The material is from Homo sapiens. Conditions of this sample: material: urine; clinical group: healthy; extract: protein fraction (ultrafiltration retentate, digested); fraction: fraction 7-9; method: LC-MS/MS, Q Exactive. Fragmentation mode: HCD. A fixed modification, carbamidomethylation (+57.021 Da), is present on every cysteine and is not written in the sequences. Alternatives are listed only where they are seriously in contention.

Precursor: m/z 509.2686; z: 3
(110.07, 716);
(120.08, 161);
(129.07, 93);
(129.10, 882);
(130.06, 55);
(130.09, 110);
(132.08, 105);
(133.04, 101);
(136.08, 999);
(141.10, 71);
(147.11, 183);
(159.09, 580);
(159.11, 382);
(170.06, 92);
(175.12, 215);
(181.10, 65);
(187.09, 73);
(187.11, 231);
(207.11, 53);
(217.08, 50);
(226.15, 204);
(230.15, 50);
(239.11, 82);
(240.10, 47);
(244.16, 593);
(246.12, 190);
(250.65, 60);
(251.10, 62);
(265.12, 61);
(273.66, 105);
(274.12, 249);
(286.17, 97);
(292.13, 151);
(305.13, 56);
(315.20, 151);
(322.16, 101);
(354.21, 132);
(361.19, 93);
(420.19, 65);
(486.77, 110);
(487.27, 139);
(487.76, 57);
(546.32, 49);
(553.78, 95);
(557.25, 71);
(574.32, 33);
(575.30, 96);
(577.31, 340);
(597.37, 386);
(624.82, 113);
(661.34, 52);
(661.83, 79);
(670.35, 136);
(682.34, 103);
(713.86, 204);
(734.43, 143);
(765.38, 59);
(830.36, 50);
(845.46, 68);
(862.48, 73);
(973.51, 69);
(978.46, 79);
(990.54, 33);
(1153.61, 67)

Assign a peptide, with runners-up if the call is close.
VSWYQQHPGKAPK
Probability: 0.99

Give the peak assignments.
110.07 [imm(H)], 129.10 [y1-H2O], 130.09 [y1-NH3], 136.08 [imm(Y)], 147.11 [y1], 159.09 [imm(W)], 159.11 [a2], 187.11 [b2], 226.15 [y2-H2O], 244.16 [y2], 246.12 [int SW-CO], 274.12 [int SW], 292.13 [int YQ], 315.20 [y3], 354.21 [int PGKA], 420.19 [int YQQ], 487.27 [y9-NH3++], 557.25 [int YQQH], 577.31 [y10++], 597.37 [y6], 661.83 [y11-NH3++], 670.35 [y11++], 713.86 [y12++], 734.43 [y7], 845.46 [y8-NH3], 862.48 [y8], 973.51 [y9-NH3], 990.54 [y9], 1153.61 [y10]

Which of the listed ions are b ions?
b2.

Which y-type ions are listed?
y1, y2, y3, y6, y7, y8, y9, y10, y11 and y12.

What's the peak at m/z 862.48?
m/z: 862.48 | Ion: y8 | Description: the last 8 residues (QHPGKAPK), charge 1+

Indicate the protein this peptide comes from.
Immunoglobulin lambda variable 2-8 (IGLV2-8, P01709), residues 54 to 66; the same sequence is also encoded elsewhere (other genes: 3).